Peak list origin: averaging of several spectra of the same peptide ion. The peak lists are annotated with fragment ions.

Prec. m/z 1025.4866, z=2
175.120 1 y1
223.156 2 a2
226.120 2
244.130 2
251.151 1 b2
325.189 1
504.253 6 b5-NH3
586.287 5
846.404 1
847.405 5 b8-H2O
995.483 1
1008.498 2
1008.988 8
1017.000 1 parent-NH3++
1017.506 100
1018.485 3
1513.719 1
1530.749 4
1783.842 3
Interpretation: HIAAQNETVSTM[Oxidation]GFEAATR
Match confidence: possible

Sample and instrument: The sample material stems from Escherichia coli. MS2 fragmentation method: HCD.